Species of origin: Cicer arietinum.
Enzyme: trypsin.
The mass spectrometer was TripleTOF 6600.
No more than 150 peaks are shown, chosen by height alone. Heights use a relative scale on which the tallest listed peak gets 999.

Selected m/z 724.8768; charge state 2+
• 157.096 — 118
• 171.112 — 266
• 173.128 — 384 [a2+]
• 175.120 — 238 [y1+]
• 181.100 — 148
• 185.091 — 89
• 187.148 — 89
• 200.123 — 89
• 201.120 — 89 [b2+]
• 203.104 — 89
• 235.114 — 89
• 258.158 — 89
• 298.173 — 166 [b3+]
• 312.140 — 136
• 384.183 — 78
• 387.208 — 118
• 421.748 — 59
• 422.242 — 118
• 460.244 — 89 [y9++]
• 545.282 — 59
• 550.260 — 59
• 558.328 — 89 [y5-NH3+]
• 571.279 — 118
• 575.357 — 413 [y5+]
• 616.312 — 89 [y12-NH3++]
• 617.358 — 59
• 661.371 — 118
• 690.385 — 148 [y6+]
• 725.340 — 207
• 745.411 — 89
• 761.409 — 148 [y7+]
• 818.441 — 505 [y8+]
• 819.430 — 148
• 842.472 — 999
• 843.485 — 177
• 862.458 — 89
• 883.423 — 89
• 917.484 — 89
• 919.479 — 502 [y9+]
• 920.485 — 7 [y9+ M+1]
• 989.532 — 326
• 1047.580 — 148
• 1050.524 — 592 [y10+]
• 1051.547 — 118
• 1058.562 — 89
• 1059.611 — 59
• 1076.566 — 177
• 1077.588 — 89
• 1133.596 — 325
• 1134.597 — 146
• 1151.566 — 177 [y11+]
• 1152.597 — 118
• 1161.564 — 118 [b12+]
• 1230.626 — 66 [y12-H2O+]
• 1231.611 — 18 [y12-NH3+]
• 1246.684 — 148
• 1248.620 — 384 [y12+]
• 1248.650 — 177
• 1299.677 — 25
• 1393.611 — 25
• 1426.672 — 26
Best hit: SLPTMTGADLSSIR
Estimated probability: 99%
Formula: C60H105N17O22S | Theoretical neutral mass: 1447.7341 Da | Matched intensity: 42% | Cleavages seen: 10 of 13 | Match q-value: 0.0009 | From protein: Enhancer of mRNA-decapping protein 4 (LOC101499690, A0A3Q7XA71) | Organism: Cicer arietinum | Neutral mass: 1447.739 Da | Order taken from the database: S1-L2, L10-S12